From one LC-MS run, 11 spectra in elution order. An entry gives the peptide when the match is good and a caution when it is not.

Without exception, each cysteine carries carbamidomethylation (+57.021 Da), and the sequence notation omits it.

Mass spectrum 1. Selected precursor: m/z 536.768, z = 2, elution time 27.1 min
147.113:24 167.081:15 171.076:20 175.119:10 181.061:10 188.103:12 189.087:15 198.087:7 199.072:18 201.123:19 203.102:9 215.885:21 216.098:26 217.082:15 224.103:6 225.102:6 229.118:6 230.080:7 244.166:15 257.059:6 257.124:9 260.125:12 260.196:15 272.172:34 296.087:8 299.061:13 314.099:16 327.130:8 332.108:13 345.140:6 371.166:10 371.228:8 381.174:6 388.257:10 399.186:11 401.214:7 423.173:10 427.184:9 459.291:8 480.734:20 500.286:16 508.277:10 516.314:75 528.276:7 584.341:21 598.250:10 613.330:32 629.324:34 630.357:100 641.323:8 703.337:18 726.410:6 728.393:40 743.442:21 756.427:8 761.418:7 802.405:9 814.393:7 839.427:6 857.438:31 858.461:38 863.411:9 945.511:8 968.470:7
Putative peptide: NTEVEVEPR [99%]
Explained intensity: 26% | Source protein: DSN1 component of MIS12 kinetochore complex (DSN1, A6QQ81) | Taxon: Bos taurus
Fragment matches:
728.39 → y6
629.32 → y5
272.17 → y2
857.44 → y7
216.10 → b2
199.07 → b2-NH3
500.29 → y4
188.10 → a2
175.12 → y1
427.18 → b4-NH3
327.13 → b3-H2O
401.21 → y3
198.09 → b2-H2O
345.14 → b3
839.43 → y7-H2O

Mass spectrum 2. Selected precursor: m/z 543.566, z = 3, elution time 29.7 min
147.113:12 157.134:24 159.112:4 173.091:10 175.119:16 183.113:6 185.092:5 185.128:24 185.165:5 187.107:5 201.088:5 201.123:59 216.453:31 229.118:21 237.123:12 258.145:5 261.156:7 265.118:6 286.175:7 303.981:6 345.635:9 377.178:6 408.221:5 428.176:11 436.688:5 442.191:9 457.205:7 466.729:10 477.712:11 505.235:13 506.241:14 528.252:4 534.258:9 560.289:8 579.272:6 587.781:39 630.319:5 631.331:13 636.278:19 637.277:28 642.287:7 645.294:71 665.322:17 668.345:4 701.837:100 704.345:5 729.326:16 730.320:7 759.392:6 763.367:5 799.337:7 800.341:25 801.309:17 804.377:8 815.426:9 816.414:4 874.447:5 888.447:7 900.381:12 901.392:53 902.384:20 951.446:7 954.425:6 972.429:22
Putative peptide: SWHDM[+15.9949]QVSNAYM[+15.9949]K [90%]
Explained intensity: 8% | Source protein: TPD52 like 2 (TPD52L2, A0A3Q1MQD7) | Taxon: Bos taurus
Fragment matches:
801.31 → b6
729.33 → y6
900.38 → b7
147.11 → y1
642.29 → y5
457.21 → y3
528.25 → y4
Further peaks fit a co-eluting peptide: IATYMQSDR, charge 2, m/z 542.76; its peaks: y1 175.12, b2 185.13, b3 286.18, y3 377.18, y4 505.24, y5 636.28

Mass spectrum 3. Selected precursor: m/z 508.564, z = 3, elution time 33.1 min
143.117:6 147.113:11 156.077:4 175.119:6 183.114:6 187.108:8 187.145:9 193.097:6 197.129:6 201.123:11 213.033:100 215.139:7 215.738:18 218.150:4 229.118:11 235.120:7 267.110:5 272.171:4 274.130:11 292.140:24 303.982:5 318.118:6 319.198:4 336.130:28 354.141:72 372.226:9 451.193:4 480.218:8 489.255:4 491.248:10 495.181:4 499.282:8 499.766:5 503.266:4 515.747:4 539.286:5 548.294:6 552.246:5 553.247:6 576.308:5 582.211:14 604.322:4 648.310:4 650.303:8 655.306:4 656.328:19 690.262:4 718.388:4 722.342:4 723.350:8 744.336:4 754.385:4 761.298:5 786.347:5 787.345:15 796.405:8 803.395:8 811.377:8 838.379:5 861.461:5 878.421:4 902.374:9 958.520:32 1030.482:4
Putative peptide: KSDEDDALM[+15.9949]MPQK [80%]; or KSDEDDALMM[+15.9949]PQK [10%]
Same sequence; the site is what is uncertain.
Source protein: CD82 antigen (CD82, A0AAA9RU66) | Taxon: Bos taurus
Fragment matches under the best match:
147.11 → y1
372.23 → y3
650.30 → y5
761.30 → b7
690.26 → b6
503.27 → y4

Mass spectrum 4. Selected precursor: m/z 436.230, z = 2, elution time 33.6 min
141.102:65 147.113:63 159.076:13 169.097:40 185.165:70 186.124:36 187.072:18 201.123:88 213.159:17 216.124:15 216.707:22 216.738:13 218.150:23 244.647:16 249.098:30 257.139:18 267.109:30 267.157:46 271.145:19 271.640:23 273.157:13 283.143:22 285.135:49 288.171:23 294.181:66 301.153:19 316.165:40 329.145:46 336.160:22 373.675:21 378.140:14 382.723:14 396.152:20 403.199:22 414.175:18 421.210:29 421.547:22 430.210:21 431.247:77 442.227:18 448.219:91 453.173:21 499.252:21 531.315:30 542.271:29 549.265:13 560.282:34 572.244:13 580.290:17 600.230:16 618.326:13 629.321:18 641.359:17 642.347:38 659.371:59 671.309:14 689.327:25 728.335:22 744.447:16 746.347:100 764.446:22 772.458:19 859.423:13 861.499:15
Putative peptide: LEEDLPR [60%]
Fragment matches:
629.32 → y5

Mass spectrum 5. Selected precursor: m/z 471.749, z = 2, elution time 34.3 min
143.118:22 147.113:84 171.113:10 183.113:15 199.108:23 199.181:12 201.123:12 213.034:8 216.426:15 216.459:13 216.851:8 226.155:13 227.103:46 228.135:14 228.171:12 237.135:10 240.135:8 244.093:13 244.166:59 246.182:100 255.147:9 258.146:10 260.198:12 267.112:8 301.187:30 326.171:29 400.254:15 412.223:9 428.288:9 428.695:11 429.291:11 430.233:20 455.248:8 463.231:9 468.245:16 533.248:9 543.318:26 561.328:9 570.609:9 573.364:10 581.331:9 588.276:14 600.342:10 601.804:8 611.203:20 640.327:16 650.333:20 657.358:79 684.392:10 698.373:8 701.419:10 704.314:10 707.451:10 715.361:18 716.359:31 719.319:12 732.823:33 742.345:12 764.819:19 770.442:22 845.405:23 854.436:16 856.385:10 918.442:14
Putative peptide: GDINIEGPK [99%]
Explained intensity: 31% | Source protein: AHNAK nucleoprotein (AHNAK, A0A3Q1NE82) | Taxon: Bos taurus
Fragment matches:
147.11 → y1
657.36 → y6
244.17 → y2
301.19 → y3
543.32 → y5
770.44 → y7
430.23 → y4
640.33 → y6-NH3
226.16 → y2-H2O
258.15 → a3
463.23 → precursor-NH3 2+
412.22 → y4-H2O

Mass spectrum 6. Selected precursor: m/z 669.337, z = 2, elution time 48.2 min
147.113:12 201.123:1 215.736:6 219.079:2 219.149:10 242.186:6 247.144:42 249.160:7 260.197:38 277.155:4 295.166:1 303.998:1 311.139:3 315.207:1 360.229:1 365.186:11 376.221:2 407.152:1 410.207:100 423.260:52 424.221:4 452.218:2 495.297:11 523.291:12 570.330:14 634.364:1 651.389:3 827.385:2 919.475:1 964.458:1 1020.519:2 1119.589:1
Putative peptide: AM[+15.9949]VTSLEESLNK [90%]
Explained intensity: 5% | Source protein: Nucleoprotein TPR (TPR, A0AAA9T4R9) | Taxon: Bos taurus
Fragment matches:
147.11 → y1
219.08 → b2
1020.52 → y9
1119.59 → y10
919.48 → y8

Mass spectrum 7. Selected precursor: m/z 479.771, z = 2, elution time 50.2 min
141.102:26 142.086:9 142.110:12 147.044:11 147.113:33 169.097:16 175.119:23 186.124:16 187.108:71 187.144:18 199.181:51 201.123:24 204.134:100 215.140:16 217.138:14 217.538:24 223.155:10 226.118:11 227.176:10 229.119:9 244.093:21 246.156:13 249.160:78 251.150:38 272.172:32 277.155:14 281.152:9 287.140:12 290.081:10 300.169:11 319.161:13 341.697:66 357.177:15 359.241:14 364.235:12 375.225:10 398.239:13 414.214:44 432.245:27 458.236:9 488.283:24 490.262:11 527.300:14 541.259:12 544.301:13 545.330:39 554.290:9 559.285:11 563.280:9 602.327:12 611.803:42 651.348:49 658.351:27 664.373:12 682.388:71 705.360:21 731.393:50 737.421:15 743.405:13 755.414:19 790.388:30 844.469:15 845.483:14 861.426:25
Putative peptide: YLHLLDGK [99%]
Explained intensity: 51% | Source protein: Leucine rich repeat containing 47 (LRRC47, A0AAA9TA93) | Taxon: Bos taurus
Fragment matches:
204.13 → y2
249.16 → a2
187.11 → y2-NH3
682.39 → y6
341.70 → y6 2+
199.18 → int. LL-CO
414.21 → b3
545.33 → y5
251.15 → int. LH
147.11 → y1
432.25 → y4
201.12 → int. LD-CO
755.41 → b6
186.12 → y2-H2O
277.16 → b2
527.30 → b4
319.16 → y3
398.24 → y7 2+
364.24 → int. LHL
664.37 → y6-H2O
223.16 → int. LH-CO
227.18 → int. LL
229.12 → int. LD

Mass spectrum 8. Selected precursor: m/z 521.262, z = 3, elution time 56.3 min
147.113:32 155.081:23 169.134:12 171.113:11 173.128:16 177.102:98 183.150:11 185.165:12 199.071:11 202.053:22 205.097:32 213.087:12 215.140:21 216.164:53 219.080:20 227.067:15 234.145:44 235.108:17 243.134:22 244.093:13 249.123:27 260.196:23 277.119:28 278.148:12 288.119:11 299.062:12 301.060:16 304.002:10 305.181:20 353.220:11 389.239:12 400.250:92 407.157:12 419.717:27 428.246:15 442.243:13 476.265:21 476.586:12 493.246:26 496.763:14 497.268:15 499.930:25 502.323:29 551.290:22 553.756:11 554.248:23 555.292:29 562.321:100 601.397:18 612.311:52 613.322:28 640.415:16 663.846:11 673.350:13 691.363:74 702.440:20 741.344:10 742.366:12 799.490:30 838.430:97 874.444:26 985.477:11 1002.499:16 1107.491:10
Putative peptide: AM[+15.9949]ELVQNFHLESK [99%]
Explained intensity: 16% | Source protein: Nesprin-2 (SYNE2, F1MF78) | Taxon: Bos taurus
Fragment matches:
234.15 → y2
147.11 → y1
493.25 → y8-NH3 2+
874.44 → y7
499.93 → precursor-CH4SO 3+
155.08 → b2-CH4SO
551.29 → y9 2+
219.08 → b2
1002.50 → y8
663.85 → y11-NH3 2+
985.48 → y8-NH3
Further peaks fit a co-eluting peptide: GFFEGSIASK, charge 2, m/z 521.76; its peaks: b2 205.10, y3 305.18, y6 562.32, y7 691.36, y8 838.43

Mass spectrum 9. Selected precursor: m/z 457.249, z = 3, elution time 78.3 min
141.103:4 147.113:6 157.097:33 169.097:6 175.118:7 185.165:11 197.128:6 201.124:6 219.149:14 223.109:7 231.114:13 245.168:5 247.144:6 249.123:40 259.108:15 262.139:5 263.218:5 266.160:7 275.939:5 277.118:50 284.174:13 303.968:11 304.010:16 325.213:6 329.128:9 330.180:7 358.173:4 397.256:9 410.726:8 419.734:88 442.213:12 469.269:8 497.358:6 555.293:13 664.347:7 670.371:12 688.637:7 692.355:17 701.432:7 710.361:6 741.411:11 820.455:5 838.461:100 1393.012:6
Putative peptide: GVEFVPACLLHK [99%]
Explained intensity: 75% | Source protein: Surfeit 2 (SURF2, F1MBD5) | Taxon: Bos taurus
Fragment matches:
838.46 → y7
419.73 → y7 2+
277.12 → int. EF
249.12 → int. EF-CO
157.10 → b2
692.36 → int. PACLLH
259.11 → int. EF-H2O
219.15 → int. FV-CO
555.29 → int. PACLL
284.17 → y2
442.21 → int. PACL
670.37 → y5
741.41 → y6
329.13 → int. PAC
397.26 → y3
469.27 → y8 2+
266.16 → y2-H2O
197.13 → int. VP
169.10 → int. PA
147.11 → y1
247.14 → int. FV
141.10 → int. PA-CO

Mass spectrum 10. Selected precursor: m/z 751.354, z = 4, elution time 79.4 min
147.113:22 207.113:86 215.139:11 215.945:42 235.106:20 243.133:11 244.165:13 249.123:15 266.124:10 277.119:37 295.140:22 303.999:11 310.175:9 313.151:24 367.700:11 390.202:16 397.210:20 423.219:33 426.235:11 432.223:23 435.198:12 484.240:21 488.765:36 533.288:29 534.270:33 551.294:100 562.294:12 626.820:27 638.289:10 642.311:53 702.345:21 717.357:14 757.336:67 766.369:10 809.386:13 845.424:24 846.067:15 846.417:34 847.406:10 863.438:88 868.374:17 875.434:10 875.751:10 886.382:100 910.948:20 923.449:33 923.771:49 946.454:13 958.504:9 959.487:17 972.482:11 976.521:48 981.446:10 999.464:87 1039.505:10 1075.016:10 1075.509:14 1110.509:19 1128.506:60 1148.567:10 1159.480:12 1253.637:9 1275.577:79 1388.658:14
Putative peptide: SFGSAQEFAWAHDSSEYAIRESNSVVK [90%]
Explained intensity: 14% | Source protein: Coatomer subunit beta' (COPB2, P35605) | Taxon: Bos taurus
Fragment matches:
207.11 → a2
923.45 → y25 3+
147.11 → y1
910.95 → y16 2+
235.11 → b2
1075.51 → y19 2+ M+1
946.45 → y17 2+
1148.57 → y20 2+
1075.02 → y19 2+
1039.51 → y18 2+
875.43 → y23 3+
Further peaks fit a co-eluting peptide: QHSVVPSQIFELEDGTSSYK, charge 3, m/z 751.04; its peaks: b2 266.12, y2 310.18, y3 397.21, y4 484.24, b5 551.29, y6 642.31, y7 757.34, b8 863.44, y8 886.38, b9 976.52, y9 999.46, y10 1128.51, y11 1275.58, y12 1388.66

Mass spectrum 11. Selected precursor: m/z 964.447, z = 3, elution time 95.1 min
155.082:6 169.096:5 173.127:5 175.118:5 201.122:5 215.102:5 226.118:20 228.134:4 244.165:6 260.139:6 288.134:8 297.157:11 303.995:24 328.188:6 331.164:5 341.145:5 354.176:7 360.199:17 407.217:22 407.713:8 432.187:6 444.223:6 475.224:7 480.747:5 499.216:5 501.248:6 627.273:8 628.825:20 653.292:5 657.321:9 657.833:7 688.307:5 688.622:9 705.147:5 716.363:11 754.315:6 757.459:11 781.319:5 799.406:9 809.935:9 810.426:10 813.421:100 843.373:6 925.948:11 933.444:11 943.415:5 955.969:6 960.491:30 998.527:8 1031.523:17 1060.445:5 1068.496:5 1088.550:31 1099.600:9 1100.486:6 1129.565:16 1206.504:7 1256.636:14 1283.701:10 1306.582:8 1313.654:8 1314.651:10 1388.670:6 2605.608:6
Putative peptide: TWGSPQDATDFVSDAGPAGAFPGALDGGAR [90%]
Explained intensity: 59% | Source protein: Ubiquitin carboxyl-terminal hydrolase 10 (USP10, A5PJS6) | Taxon: Bos taurus
Fragment matches:
813.42 → y9
1088.55 → y12
960.49 → y10
407.22 → y9 2+
226.12 → int. PQ
628.83 → y14 2+
1031.52 → y11
360.20 → y4
1256.64 → y14
297.16 → int. AGPA
716.36 → y8
1314.65 → y15 M+1
657.32 → y15 2+
1313.65 → y15
288.13 → b2
475.22 → y5
1206.50 → b11
432.19 → b4
843.37 → b8
444.22 → int. PAGAF
754.32 → b7-H2O
260.14 → a2
155.08 → int. GP
480.75 → y10 2+
341.15 → int. PQD
169.10 → int. PA
175.12 → y1

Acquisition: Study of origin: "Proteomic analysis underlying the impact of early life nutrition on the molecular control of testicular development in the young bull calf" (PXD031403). Sample organism: Bos taurus. Holstein bull calves were fed a high or moderate plane of nutrition for the first 12 weeks of life. Testes parenchyma proteomes were compared to see how early life nutrition affects testicular development. Conditions of this sample: material: testes parenchyma. Protein digestion was performed with trypsin. Spectra were recorded on Q Exactive using HCD fragmentation.